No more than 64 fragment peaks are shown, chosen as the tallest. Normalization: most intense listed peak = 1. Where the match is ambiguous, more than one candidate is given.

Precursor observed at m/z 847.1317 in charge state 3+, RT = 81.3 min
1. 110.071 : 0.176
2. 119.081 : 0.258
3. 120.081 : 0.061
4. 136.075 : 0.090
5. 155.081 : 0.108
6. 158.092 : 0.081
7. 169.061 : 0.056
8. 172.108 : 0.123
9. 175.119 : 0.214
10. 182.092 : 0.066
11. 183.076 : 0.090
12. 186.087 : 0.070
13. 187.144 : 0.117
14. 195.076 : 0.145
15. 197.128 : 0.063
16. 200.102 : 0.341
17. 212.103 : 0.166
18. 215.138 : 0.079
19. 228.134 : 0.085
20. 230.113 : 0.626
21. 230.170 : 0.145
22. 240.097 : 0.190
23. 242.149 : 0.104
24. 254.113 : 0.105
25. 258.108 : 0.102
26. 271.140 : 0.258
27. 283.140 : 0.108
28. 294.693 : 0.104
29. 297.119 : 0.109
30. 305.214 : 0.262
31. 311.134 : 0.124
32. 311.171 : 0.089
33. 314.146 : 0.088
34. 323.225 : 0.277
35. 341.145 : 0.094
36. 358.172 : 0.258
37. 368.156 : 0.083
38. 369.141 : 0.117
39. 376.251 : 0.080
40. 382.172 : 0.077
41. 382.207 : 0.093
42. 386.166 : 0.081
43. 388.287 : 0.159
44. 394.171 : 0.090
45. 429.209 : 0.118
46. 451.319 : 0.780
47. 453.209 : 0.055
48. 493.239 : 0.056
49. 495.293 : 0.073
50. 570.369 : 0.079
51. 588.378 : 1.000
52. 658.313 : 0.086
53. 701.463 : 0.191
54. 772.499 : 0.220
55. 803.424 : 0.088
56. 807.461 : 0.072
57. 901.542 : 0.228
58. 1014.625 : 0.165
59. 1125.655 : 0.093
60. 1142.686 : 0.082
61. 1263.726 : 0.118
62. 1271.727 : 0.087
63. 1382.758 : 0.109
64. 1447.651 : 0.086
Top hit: TQQAAQANITLQEQIEAIHK[TMTpro] 99%
PTMs: a TMTpro tag on K20 | Matched intensity: 68% | Bond coverage: 12 of 19 | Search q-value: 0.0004 | Observed mass: 2538.373 Da | Order taken from the database: T1-Q2, A5-I9, T10-Q12
Marked peaks:
110.071,immonium H
158.092,AN-CO internal
172.108,QA-CO internal
186.087,AN internal
187.144,IT-CO internal
197.128,IT-H2O internal
200.102,QA internal
212.103,b2-H2O
215.138,IT internal
228.134,NI internal
230.113,b2
240.097,QE-H2O internal
242.149,LQ internal
258.108,QE internal
271.140,QAA internal
294.693,y2++
305.214,cleaved tag
314.146,QAN internal
341.145,b3-NH3
358.172,b3
368.156,QEQ-H2O internal
386.166,QEQ internal
429.209,b4
451.319,y1
570.369,y2-H2O
588.378,y2
701.463,y3
772.499,y4
807.461,y11++
901.542,y5
1014.625,y6
1125.655,y7-NH3
1142.686,y7
1271.727,y8
1382.758,y9-NH3

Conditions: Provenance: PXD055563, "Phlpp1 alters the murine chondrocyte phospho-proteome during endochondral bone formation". Source species: Mus musculus. Recorded for this sample: material: chondrocytes; extract: total protein (unenriched); fraction: 06. The proteins underwent trypsin digestion. MS/MS acquired on Orbitrap Fusion Lumos.